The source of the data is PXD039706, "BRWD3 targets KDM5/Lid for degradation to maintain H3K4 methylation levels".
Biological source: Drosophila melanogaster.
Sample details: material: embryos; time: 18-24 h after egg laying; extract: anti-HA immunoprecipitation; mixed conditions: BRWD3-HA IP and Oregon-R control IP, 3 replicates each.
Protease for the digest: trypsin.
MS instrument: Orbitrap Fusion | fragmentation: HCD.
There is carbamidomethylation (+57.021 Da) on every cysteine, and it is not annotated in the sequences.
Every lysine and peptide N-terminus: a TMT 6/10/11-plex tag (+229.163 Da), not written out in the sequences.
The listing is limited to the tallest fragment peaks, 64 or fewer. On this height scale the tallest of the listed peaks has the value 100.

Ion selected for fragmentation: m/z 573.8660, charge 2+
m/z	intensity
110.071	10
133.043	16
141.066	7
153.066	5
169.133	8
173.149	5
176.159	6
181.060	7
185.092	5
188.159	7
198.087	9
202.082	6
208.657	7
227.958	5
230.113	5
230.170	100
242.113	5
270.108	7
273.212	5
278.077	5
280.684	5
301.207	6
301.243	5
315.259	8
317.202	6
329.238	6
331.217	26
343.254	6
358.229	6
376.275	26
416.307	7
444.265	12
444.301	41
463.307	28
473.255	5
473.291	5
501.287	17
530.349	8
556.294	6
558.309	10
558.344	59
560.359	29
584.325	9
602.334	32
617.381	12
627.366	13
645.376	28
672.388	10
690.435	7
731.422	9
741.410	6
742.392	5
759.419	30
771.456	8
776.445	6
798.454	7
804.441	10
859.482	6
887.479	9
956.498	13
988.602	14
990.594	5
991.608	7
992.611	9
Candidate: AGVGLGSK
Posterior probability: 35%
Next best: AGVTNVK, 25%
Different peptides fit this precursor.
Neutral mass: 1145.717 Da
Ion assignments (first sequence):
230.17 whole tag
273.21 a1
301.21 b1
358.23 b2
376.28 y1
463.31 y2
690.44 y5
771.46 b7